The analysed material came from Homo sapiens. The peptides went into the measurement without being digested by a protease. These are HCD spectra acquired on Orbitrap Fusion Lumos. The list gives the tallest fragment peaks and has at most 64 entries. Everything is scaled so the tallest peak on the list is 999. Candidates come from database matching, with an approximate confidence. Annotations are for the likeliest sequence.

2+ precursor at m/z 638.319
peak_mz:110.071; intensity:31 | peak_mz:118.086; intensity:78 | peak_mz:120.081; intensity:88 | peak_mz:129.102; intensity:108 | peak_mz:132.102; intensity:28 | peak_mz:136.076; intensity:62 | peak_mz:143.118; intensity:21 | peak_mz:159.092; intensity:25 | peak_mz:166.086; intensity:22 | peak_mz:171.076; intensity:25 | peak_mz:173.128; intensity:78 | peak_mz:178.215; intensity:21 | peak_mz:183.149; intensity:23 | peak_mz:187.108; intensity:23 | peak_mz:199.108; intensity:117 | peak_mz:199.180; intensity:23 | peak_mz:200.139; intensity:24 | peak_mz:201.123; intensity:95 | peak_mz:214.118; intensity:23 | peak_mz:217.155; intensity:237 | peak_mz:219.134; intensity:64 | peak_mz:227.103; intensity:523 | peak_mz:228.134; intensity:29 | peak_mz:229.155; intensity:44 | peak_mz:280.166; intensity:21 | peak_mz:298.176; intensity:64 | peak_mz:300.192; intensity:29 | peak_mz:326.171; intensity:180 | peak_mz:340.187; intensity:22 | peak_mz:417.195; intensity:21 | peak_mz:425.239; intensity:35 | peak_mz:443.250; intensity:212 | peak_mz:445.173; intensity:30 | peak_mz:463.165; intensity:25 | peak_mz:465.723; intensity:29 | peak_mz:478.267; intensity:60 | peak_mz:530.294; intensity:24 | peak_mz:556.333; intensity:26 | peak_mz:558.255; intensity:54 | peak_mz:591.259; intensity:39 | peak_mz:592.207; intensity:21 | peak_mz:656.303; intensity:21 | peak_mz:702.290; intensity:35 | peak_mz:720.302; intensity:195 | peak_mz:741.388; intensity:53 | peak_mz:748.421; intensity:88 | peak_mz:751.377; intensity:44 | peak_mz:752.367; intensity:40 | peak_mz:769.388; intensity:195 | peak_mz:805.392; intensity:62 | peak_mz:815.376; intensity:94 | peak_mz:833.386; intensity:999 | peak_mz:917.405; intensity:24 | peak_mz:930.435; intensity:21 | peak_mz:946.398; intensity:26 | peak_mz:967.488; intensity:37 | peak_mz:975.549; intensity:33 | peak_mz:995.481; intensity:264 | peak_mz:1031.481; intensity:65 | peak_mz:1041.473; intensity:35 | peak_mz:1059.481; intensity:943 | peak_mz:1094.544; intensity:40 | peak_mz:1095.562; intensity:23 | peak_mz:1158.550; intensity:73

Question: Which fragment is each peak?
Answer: y1 118.09 | y2 217.16 | y4 443.25 | y5 556.33 | b4 591.26 | b5 720.30 | b6 833.39 | b6^2 417.20 | b7 930.44 | b7^2 465.72 | b8 1059.48 | b9 1158.55 | y4-H2O 425.24 | b5-CH4SO 656.30 | b5-H2O 702.29 | b6-CH4SO 769.39 | b6-H2O 815.38 | b8-CH4SO 995.48 | b8-H2O 1041.47 | b9-CH4SO 1094.54 | a6 805.39 | a8 1031.48 | int PE-CO 199.11 | int PE 227.10 | int PEV 326.17 | int ELP 340.19 | int WEE 445.17 | int M(ox)WE 463.17 | int WEEL 558.26 | int M(ox)WEE 592.21 | imm W 159.09

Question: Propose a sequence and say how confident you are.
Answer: KM(ox)WEELPEVV, very high, 99%

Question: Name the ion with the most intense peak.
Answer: At m/z 833.386: b6, corresponding to the first 6 residues (KMWEEL), charge 1+.

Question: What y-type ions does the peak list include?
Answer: y1, y2, y4 and y5.

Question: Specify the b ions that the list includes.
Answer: b4, b5, b6, b7, b8 and b9.